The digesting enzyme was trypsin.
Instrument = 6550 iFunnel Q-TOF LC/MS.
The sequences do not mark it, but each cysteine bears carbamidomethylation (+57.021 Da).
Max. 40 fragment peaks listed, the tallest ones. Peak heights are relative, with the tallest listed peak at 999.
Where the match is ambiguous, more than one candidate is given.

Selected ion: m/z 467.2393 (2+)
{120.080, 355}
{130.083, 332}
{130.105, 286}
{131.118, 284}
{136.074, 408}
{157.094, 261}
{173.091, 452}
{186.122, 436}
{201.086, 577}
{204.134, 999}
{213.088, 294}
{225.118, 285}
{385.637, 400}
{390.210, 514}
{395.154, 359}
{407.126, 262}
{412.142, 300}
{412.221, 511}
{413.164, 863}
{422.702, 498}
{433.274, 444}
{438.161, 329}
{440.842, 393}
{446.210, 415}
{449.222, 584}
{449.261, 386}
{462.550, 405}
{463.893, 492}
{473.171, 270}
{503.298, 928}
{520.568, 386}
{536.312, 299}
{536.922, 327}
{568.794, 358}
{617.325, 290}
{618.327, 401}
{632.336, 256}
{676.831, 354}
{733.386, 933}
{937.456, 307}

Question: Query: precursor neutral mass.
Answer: Take the m/z, subtract 1.00728, multiply what remains by 2, and you get 932.464 Da.

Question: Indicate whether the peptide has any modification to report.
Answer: No, none.

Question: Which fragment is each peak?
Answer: 204.134 (y2 +GK), 390.210 (y3 +W), 503.298 (y4 +L), 632.336 (y5 +E), 733.386 (y6 +T), 201.086 (b2 +EA), 186.122 (y2-H2O), 413.164 (b4-H2O), 173.091 (a2)

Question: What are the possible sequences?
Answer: EATELWGK (prob. 99%)

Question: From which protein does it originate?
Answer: Retinoid-inducible serine carboxypeptidase (SCPEP1, Q9HB40), residues 248 to 255.

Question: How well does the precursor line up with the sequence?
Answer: Expected m/z 467.2374; deviation +4.0 ppm.

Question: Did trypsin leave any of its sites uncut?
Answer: Missed cleavages: none.